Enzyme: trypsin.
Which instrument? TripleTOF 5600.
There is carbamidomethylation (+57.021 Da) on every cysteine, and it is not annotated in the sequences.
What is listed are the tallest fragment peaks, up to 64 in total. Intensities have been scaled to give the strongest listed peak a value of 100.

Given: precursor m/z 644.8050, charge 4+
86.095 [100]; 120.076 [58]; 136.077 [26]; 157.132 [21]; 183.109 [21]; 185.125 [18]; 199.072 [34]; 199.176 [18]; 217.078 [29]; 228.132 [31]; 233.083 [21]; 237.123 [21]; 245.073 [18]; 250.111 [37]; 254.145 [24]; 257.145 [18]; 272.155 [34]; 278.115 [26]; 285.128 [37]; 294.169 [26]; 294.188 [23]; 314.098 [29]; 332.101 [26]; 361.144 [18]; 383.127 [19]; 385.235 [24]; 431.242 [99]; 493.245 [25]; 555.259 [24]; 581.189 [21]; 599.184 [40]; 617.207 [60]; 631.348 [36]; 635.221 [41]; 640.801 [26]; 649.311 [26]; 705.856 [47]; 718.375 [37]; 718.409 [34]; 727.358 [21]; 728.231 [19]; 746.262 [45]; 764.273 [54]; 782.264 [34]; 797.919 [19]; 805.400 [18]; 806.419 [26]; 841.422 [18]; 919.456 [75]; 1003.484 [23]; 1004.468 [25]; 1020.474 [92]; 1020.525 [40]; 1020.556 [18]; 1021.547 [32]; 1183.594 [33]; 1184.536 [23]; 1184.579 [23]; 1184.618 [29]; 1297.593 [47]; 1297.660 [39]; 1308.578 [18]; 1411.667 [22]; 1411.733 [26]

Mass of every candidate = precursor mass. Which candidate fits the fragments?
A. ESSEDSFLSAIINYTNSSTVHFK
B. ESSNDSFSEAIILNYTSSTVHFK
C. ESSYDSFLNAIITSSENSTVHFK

ESSEDSFLSAIINYTNSSTVHFK (A).

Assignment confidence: 99%
Peak annotations: 86.095 immonium L/I | 136.077 immonium Y | 199.072 b2-H2O | 217.078 b2 | 228.132 int. IN | 257.145 y4-NH3^2 | 278.115 int. NY | 431.242 y3 | 617.207 b6-H2O | 631.348 y5 | 635.221 b6 | 640.801 y11-NH3^2 | 649.311 y11^2 | 705.856 y12^2 | 718.375 y6 | 764.273 b7-H2O | 797.919 y14^2 | 841.422 y15^2 | 919.456 y8 | 1003.484 y9-NH3 | 1020.525 y9 | 1183.594 y10 | 1297.593 y11